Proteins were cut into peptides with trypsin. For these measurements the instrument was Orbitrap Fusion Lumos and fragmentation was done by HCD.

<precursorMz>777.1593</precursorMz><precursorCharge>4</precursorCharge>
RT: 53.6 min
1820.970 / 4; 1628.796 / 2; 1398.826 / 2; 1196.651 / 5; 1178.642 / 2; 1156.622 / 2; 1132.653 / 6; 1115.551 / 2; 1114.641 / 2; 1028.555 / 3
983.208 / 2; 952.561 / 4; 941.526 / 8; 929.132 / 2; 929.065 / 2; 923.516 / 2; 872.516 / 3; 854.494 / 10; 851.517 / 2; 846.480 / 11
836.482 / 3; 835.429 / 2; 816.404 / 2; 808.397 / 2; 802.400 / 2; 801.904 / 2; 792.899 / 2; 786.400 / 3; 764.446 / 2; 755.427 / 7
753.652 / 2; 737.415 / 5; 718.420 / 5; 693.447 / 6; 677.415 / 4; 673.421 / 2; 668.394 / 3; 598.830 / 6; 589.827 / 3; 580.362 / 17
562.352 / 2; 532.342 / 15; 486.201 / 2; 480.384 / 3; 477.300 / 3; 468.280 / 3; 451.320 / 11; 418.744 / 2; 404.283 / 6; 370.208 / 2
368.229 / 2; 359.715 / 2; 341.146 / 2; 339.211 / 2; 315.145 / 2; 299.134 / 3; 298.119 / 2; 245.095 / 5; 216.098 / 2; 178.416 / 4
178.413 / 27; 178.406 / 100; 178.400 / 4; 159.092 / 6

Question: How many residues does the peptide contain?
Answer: Residue count: 24.

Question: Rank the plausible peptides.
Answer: [+304.2071]-YLSSVSSQETQGGPLAPM[+15.9949]TGTIEK[+304.2071]
Match probability: 0.99

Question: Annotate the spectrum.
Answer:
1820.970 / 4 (y15); 1628.796 / 2 (b13); 1398.826 / 2 (unassigned); 1196.651 / 5 (y8); 1178.642 / 2 (y8-18); 1156.622 / 2 (b8); 1132.653 / 6 (y8-64); 1115.551 / 2 (unassigned); 1114.641 / 2 (unassigned); 1028.555 / 3 (b7)
983.208 / 2 (unassigned); 952.561 / 4 (y6); 941.526 / 8 (b6); 929.132 / 2 (unassigned); 929.065 / 2 (unassigned); 923.516 / 2 (b6-18); 872.516 / 3 (unassigned); 854.494 / 10 (b5); 851.517 / 2 (y5); 846.480 / 11 (unassigned)
836.482 / 3 (b5-18); 835.429 / 2 (unassigned); 816.404 / 2 (unassigned); 808.397 / 2 (unassigned); 802.400 / 2 (unassigned); 801.904 / 2 (unassigned); 792.899 / 2 (unassigned); 786.400 / 3 (unassigned); 764.446 / 2 (unassigned); 755.427 / 7 (b4)
753.652 / 2 (unassigned); 737.415 / 5 (b4-18); 718.420 / 5 (unassigned); 693.447 / 6 (y3); 677.415 / 4 (unassigned); 673.421 / 2 (unassigned); 668.394 / 3 (b3); 598.830 / 6 (y8^2); 589.827 / 3 (y8-18^2); 580.362 / 17 (y2)
562.352 / 2 (y2-18); 532.342 / 15 (unassigned); 486.201 / 2 (unassigned); 480.384 / 3 (unassigned); 477.300 / 3 (unassigned); 468.280 / 3 (b1); 451.320 / 11 (y1); 418.744 / 2 (unassigned); 404.283 / 6 (unassigned); 370.208 / 2 (unassigned)
368.229 / 2 (unassigned); 359.715 / 2 (unassigned); 341.146 / 2 (unassigned); 339.211 / 2 (unassigned); 315.145 / 2 (unassigned); 299.134 / 3 (unassigned); 298.119 / 2 (unassigned); 245.095 / 5 (unassigned); 216.098 / 2 (unassigned); 178.416 / 4 (unassigned)
178.413 / 27 (unassigned); 178.406 / 100 (unassigned); 178.400 / 4 (unassigned); 159.092 / 6 (unassigned)

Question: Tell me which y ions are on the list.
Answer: y1, y2, y3, y5, y6, y8 and y15.

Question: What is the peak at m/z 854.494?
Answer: m/z: 854.494 | Ion: b5 | Description: the first 5 residues (YLSSV), charge 1+